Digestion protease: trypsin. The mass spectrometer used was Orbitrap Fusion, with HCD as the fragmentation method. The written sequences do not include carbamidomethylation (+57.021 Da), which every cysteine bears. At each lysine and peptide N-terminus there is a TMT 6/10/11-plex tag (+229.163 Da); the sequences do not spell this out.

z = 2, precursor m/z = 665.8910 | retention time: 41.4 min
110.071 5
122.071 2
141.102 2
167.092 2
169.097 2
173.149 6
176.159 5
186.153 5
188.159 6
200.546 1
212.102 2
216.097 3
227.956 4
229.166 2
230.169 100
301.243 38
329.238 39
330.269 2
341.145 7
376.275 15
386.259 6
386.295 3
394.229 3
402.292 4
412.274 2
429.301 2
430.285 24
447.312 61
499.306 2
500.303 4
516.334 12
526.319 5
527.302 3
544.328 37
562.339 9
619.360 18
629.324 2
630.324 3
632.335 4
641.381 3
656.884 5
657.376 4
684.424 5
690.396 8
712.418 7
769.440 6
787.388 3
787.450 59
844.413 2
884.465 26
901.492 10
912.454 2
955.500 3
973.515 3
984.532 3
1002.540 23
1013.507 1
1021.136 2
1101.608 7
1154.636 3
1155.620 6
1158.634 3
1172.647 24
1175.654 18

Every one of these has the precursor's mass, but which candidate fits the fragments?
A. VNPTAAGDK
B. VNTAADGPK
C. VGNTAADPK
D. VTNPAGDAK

D, peptide VTNPAGDAK. Matched b and y ions stand at 8 for A, 7 for B, 6 for C and 17 for D.

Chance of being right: 99%
Labelled peaks: y1+ +K at 376.275; y2+ +A at 447.312; y3+ +D at 562.339; y4+ +G at 619.360; y5+ +A at 690.396; y6+ +P at 787.450; y6++ at 394.229; y7+ +N at 901.492; y8+ +T at 1002.540; b1+ +V at 329.238; b2+ +T at 430.285; b3+ +N at 544.328; b4+ +P at 641.381; b5+ +A at 712.418; b6+ +G at 769.440; b7+ +D at 884.465; b8+ +A at 955.500; y2-H2O+ at 429.301; y8-H2O+ at 984.532; b2-H2O+ at 412.274; b3-H2O+ at 526.319; b3-NH3+ at 527.302; a1+ at 301.243; a2+ at 402.292; a3+ at 516.334; a5+ at 684.424; parent-H2O++ at 656.884; parent-NH3++ at 657.376; internal-PA-CO at 141.102; internal-PA at 169.097; internal-NP at 212.102; internal-TN at 216.097; internal-PAGD at 341.145; tag ion at 230.169